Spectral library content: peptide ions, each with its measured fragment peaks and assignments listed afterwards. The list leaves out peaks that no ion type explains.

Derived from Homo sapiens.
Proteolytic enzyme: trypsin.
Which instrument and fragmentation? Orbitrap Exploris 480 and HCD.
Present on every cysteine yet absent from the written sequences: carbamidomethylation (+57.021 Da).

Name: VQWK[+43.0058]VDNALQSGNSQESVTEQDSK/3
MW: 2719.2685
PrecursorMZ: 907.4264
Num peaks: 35
211.1070 10 b2-NH3
216.0972 13 int QS
228.1336 55 b2
234.1455 23 y2
242.1488 13 int LQ
301.1149 12 int DNA
349.1703 27 y3
358.1862 13 int WK[+43.0058]
414.2098 16 b3
460.2070 10 y4-NH3
477.2304 31 y4
492.7505 25 b8^2
568.2907 10 b4-NH3
585.3176 24 b4
606.2717 30 y5
684.3856 19 b5
707.3171 100 y6
803.3531 15 y15-H2O^2
806.3823 23 y7
893.4152 78 y8
967.4609 21 b8-NH3
984.4877 50 b8
1022.4603 59 y9
1080.5475 12 b9-NH3
1097.5677 16 b9
1133.4934 12 y10-NH3
1150.5157 25 y10
1237.5446 32 y11
1351.6031 14 y12
1391.5985 10 y13-NH3
1408.6111 27 y13
1478.6090 15 y14-NH3
1495.6478 46 y14
1606.6816 12 y15-NH3
1623.7214 12 y15
P(correct): 0.90